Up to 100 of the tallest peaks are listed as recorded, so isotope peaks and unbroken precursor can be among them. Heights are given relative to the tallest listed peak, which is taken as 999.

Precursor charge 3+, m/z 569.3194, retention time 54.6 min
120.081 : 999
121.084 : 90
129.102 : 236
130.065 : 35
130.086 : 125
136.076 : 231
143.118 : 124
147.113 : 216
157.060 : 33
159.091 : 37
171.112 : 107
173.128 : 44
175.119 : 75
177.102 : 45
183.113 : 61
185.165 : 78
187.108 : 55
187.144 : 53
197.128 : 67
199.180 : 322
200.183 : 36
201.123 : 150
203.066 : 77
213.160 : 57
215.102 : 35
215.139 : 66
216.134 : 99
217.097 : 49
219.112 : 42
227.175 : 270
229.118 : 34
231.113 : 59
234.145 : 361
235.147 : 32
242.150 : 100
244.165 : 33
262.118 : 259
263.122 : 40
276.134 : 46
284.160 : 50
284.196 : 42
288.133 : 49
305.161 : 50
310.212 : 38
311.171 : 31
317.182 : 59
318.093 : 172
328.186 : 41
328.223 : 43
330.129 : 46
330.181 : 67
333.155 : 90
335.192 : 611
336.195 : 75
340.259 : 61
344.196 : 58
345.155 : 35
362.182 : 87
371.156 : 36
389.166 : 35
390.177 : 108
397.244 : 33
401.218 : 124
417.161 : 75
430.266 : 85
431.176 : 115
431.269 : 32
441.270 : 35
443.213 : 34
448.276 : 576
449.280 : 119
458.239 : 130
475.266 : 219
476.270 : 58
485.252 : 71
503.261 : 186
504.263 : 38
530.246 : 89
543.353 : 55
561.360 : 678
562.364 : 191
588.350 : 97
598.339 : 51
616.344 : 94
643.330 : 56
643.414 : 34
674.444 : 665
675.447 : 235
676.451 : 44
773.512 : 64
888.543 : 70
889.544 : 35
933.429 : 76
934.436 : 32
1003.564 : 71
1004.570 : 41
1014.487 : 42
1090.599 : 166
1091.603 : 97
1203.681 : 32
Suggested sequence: GGFAGLLSDDVIILTSK
Reliability: very strong
Also possible: none in contention
Precursor mass error: +3.8 ppm | Share of listed intensity explained: 88% | Backbone bonds with an ion: 14 of 16 | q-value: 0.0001 | Source protein: 6-phosphofructokinase (COPRO5265_0668, B5Y8B9) | Organism: Coprothermobacter proteolyticus | Neutral mass: 1704.936 Da | Stretches of unproven order: G1-F3
Labelled peaks:
147.113: y1
234.145: y2
335.192: y3
448.276: y4
561.360: y5
674.444: y6
773.512: y7
888.543: y8
1003.564: y9
1090.599: y10
1203.681: y11
262.118: b3
333.155: b4
390.177: b5
503.261: b6
616.344: b7
933.429: b10
129.102: y1-18
130.086: y1-17
216.134: y2-18
317.182: y3-18
430.266: y4-18
543.353: y5-18
485.252: b6-18
598.339: b7-18
1014.487: b11-18
305.161: a4
362.182: a5
475.266: a6
588.350: a7
143.118: int(GL-28)
171.112: int(GL)
173.128: int(LS-28)
183.113: int(LS-18)
185.165: int(VI-28)
187.108: int(DV-28)
187.144: int(LT-28)
197.128: int(LT-18)
199.180: int(LL-28)
201.123: int(LS)
203.066: int(SD)
213.160: int(VI)
215.102: int(DV)
215.139: int(LT)
219.112: int(FA)
227.175: int(LL)
242.150: int(AGL)
276.134: int(GFA)
284.196: int(GLL)
310.212: int(ILT-18)
318.093: int(SDD)
328.186: int(DVI)
328.223: int(ILT)
330.129: int(DDV)
340.259: int(IIL)
417.161: int(SDDV)
431.176: int(LSDD)
441.270: int(DVII)
443.213: int(DDVI)
120.081: imm(F)
121.084: imm(F) isotope
200.183: int(LL-28) isotope
235.147: y2 isotope
263.122: b3 isotope
336.195: y3 isotope
431.269: y4-18 isotope
449.280: y4 isotope
476.270: a6 isotope
504.263: b6 isotope
562.364: y5 isotope
675.447: y6 isotope
676.451: y6 2nd isotope
889.544: y8 isotope
934.436: b10 isotope
1004.570: y9 isotope
1091.603: y10 isotope

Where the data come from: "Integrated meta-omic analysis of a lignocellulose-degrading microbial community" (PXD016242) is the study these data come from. Sample conditions: organism: SEM1b microbial consortium (Ruminiclostridium thermocellum, Coprothermobacter proteolyticus, Methanothermobacter thermautotrophicus and others); material: cells from culture; medium: spruce cellulose medium; time: 13 h. Cleavage enzyme: trypsin. The spectra come from Q Exactive, and fragmentation was by HCD.